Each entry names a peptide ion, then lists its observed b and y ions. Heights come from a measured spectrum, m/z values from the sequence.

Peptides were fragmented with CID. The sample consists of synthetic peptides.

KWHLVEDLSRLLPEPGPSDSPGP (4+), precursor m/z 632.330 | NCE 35
- 189.11=0.1 <b4^3>
- 222.14=0.1 <b5^3>
- 265.15=0.2 <b6^3>
- 270.14=14.2 <y3>
- 283.17=0.1 <b4^2>
- 315.18=0.4 <b2>
- 332.70=0.8 <b5^2>
- 341.19=0.6 <b8^3>
- 357.18=2.2 <y4>
- 370.20=0.3 <b9^3>
- 397.22=1.2 <b6^2>
- 422.23=0.4 <b10^3>
- 452.24=0.7 <b3>
- 472.20=0.8 <y5>
- 497.62=2.4 <b12^3>
- 511.28=1.6 <b8^2>
- 529.97=1.7 <b13^3>
- 559.24=1.5 <y6>
- 565.32=2.4 <b4>
- 572.99=7.8 <b14^3>
- 605.34=6.6 <b15^3>
- 624.34=13.9 <b16^3>
- 632.84=0.3 <b10^2>
- 656.29=2.3 <y7>
- 656.69=2.3 <b17^3>
- 664.39=1.0 <b5>
- 689.39=4.0 <b11^2>
- 713.31=1.9 <y8>
- 738.05=4.8 <y21^3>
- 745.93=40.4 <b12^2>
- 753.38=100.0 <y15^2>
- 785.41=8.1 <b21^3>
- 793.44=2.7 <b6>
- 794.45=5.3 <b13^2>
- 804.42=27.1 <b22^3>
- 810.36=2.7 <y9>
- 858.98=37.0 <b14^2>
- 867.44=2.0 <y17^2>
- 907.50=1.3 <b15^2>
- 908.46=1.1 <b7>
- 936.01=3.6 <b16^2>
- 939.41=0.5 <y10>
- 981.49=0.4 <y19^2>
- 984.54=0.2 <b17^2>
- 1021.55=1.0 <b8>
- 1028.05=0.4 <b18^2>
- 1036.46=0.7 <y11>
- 1085.57=1.2 <b19^2>
- 1106.57=0.1 <y21^2>
- 1108.58=0.1 <b9>
- 1129.08=1.3 <b20^2>
- 1149.54=0.3 <y12>
- 1177.61=0.1 <b21^2>
- 1264.68=0.1 <b10>
- 1377.76=0.1 <b11>
- 1490.85=0.2 <b12>
- 1716.94=0.1 <b14>

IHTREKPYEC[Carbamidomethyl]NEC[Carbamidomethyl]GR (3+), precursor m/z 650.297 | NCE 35
- 196.59=0.3 <y3^2>
- 232.14=4.4 <y2>
- 251.15=27.8 <b2>
- 254.65=0.7 <b4^2>
- 261.11=5.0 <y4^2>
- 318.13=2.3 <y5^2>
- 319.17=0.3 <b5^2>
- 352.20=2.8 <b3>
- 392.17=19.2 <y3>
- 398.15=3.1 <y6^2>
- 431.75=6.8 <b7^2>
- 462.67=2.5 <y7^2>
- 508.30=5.8 <b4>
- 513.28=13.0 <b8^2>
- 521.21=28.9 <y4>
- 577.80=20.7 <b9^2>
- 592.73=75.0 <y9^2>
- 635.26=41.7 <y5>
- 637.34=18.0 <b5>
- 714.84=10.8 <b11^2>
- 721.30=1.7 <y11^2>
- 765.44=62.2 <b6>
- 779.36=19.7 <b12^2>
- 795.29=54.8 <y6>
- 799.35=6.6 <y12^2>
- 849.87=100.0 <y13^2>
- 859.37=3.7 <b13^2>
- 887.89=4.5 <b14^2>
- 924.33=42.2 <y7>
- 1025.55=3.5 <b8>
- 1087.39=10.5 <y8>
- 1154.60=4.2 <b9>
- 1184.45=13.1 <y9>
- 1441.58=0.3 <y11>

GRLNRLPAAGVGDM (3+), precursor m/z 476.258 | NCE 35
- 150.06=5.1 <y1>
- 214.13=0.1 <b2>
- 221.13=0.1 <b4^2>
- 265.09=2.2 <y2>
- 299.18=0.3 <b5^2>
- 322.11=4.1 <y3>
- 327.21=1.0 <b3>
- 355.72=1.1 <b6^2>
- 404.25=0.6 <b7^2>
- 421.18=1.0 <y4>
- 439.77=8.4 <b8^2>
- 441.26=0.4 <b4>
- 478.20=0.1 <y5>
- 493.76=0.1 <y10^2>
- 503.80=3.9 <b10^2>
- 549.23=2.3 <y6>
- 553.33=42.0 <b11^2>
- 581.84=12.1 <b12^2>
- 607.32=0.2 <y12^2>
- 620.27=0.3 <y7>
- 639.36=100.0 <b13^2>
- 685.37=0.2 <y13^2>
- 710.44=0.1 <b6>
- 717.32=0.4 <y8>
- 807.49=0.1 <b7>
- 830.41=0.1 <y9>
- 878.53=0.1 <b8>
- 986.51=0.1 <y10>

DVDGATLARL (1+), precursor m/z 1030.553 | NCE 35
- 288.20=0.1 <y2>
- 330.13=0.1 <b3>
- 359.24=0.6 <y3>
- 387.15=0.1 <b4>
- 458.19=0.5 <b5>
- 472.32=0.9 <y4>
- 559.24=0.7 <b6>
- 573.37=0.8 <y5>
- 644.41=1.4 <y6>
- 672.32=0.9 <b7>
- 701.43=100.0 <y7>
- 743.36=0.7 <b8>
- 816.46=2.6 <y8>
- 899.46=11.3 <b9>
- 915.53=39.5 <y9>

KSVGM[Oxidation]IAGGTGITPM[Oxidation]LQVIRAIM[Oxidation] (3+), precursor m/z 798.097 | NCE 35
- 260.13=1.7 <b5^2>
- 279.14=4.2 <y2>
- 310.18=0.4 <y5^2>
- 315.20=1.3 <b3>
- 350.17=2.9 <y3>
- 352.19=1.6 <b7^2>
- 372.22=2.1 <b4>
- 409.22=1.6 <b9^2>
- 480.29=3.7 <y8^2>
- 488.25=3.7 <b11^2>
- 506.28=16.2 <y4>
- 519.26=2.6 <b5>
- 544.79=5.9 <b12^2>
- 595.32=18.0 <b13^2>
- 602.33=57.7 <y10^2>
- 619.36=22.7 <y5>
- 632.34=5.9 <b6>
- 643.84=6.4 <b14^2>
- 652.86=16.7 <y11^2>
- 703.38=12.5 <b7>
- 709.40=13.2 <y12^2>
- 717.36=8.0 <b15^2>
- 718.43=11.2 <y6>
- 760.40=10.2 <b8>
- 773.90=12.5 <b16^2>
- 788.43=2.3 <y14^2>
- 817.42=3.1 <b9>
- 837.93=8.6 <b17^2>
- 845.45=8.0 <y16^2>
- 846.49=12.2 <y7>
- 887.47=15.6 <b18^2>
- 918.47=7.4 <b10>
- 937.52=5.8 <y18^2>
- 944.01=15.0 <b19^2>
- 959.57=28.9 <y8>
- 975.49=4.9 <b11>
- 1022.06=18.3 <b20^2>
- 1039.54=15.4 <y20^2>
- 1057.58=44.3 <b21^2>
- 1088.58=13.5 <b12>
- 1106.61=10.9 <y9>
- 1114.12=100.0 <b22^2>
- 1132.59=8.9 <y22^2>
- 1189.62=22.9 <b13>
- 1203.66=15.5 <y10>
- 1286.68=0.9 <b14>
- 1304.71=3.6 <y11>
- 1417.79=0.2 <y12>
- 1433.71=0.5 <b15>
- 1546.80=0.2 <b16>

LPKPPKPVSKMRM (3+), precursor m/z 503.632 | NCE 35
- 150.06=3.2 <y1>
- 170.12=0.5 <b3^2>
- 211.14=6.9 <b2>
- 219.10=0.7 <y3^2>
- 267.18=1.7 <b5^2>
- 283.15=0.6 <y4^2>
- 306.16=1.1 <y2>
- 326.67=4.8 <y5^2>
- 331.22=1.5 <b6^2>
- 339.24=7.1 <b3>
- 376.20=1.5 <y6^2>
- 379.75=2.4 <b7^2>
- 424.73=27.9 <y7^2>
- 429.28=32.2 <b8^2>
- 436.29=2.6 <b4>
- 437.20=10.8 <y3>
- 472.80=9.6 <b9^2>
- 488.78=8.9 <y8^2>
- 533.34=0.2 <b5>
- 537.30=10.5 <y9^2>
- 565.29=3.3 <y4>
- 585.83=100.0 <y10^2>
- 602.37=1.2 <b11^2>
- 649.88=36.0 <y11^2>
- 652.33=10.4 <y5>
- 661.44=6.2 <b6>
- 698.40=16.8 <y12^2>
- 751.40=3.4 <y6>
- 758.49=0.8 <b7>
- 848.45=6.2 <y7>
- 857.56=6.3 <b8>
- 944.59=0.1 <b9>
- 976.54=0.5 <y8>
- 1073.60=0.9 <y9>
- 1170.65=0.3 <y10>

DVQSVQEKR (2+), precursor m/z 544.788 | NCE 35
- 175.12=48.2 <y1>
- 215.10=6.5 <b2>
- 280.66=6.2 <y4^2>
- 303.21=90.5 <y2>
- 330.20=7.1 <y5^2>
- 343.16=6.0 <b3>
- 430.19=63.4 <b4>
- 432.26=94.4 <y3>
- 437.74=15.4 <y7^2>
- 457.73=27.0 <b8^2>
- 487.27=32.5 <y8^2>
- 529.26=46.9 <b5>
- 560.32=20.4 <y4>
- 657.32=33.1 <b6>
- 659.38=100.0 <y5>
- 746.42=25.1 <y6>
- 786.36=20.6 <b7>
- 874.47=9.5 <y7>
- 914.46=30.3 <b8>
- 973.54=0.6 <y8>

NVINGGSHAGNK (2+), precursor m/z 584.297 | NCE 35
- 214.12=26.7 <b2>
- 261.16=16.7 <y2>
- 307.16=0.2 <y6^2>
- 318.18=9.7 <y3>
- 327.20=25.5 <b3>
- 364.18=2.7 <y8^2>
- 389.21=11.9 <y4>
- 390.19=1.9 <b8^2>
- 421.20=8.0 <y9^2>
- 441.25=6.3 <b4>
- 454.22=7.1 <b10^2>
- 477.74=100.0 <y10^2>
- 498.27=3.0 <b5>
- 511.24=3.7 <b11^2>
- 526.27=8.9 <y5>
- 527.28=14.7 <y11^2>
- 613.31=7.1 <y6>
- 642.32=2.1 <b7>
- 670.33=10.8 <y7>
- 727.35=42.0 <y8>
- 779.38=7.3 <b8>
- 841.39=89.4 <y9>
- 850.42=11.5 <b9>
- 907.44=55.5 <b10>
- 954.48=64.0 <y10>
- 1021.48=11.0 <b11>

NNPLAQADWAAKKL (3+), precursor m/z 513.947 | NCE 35
- 229.09=10.3 <b2>
- 230.17=1.1 <y4^2>
- 260.20=1.1 <y2>
- 326.15=1.7 <b3>
- 358.73=4.6 <y6^2>
- 388.29=0.5 <y3>
- 416.24=0.8 <y7^2>
- 439.23=1.3 <b4>
- 451.76=1.9 <y8^2>
- 515.79=0.2 <y9^2>
- 530.37=0.8 <y5>
- 551.31=7.3 <y10^2>
- 607.85=8.2 <y11^2>
- 638.33=0.8 <b6>
- 656.37=100.0 <y12^2>
- 704.87=5.8 <b13^2>
- 709.36=0.6 <b7>
- 713.40=4.2 <y13^2>
- 716.45=1.7 <y6>
- 824.39=0.7 <b8>
- 831.47=0.3 <y7>
- 1030.57=0.1 <y9>
- 1152.54=0.1 <b11>
- 1280.64=0.1 <b12>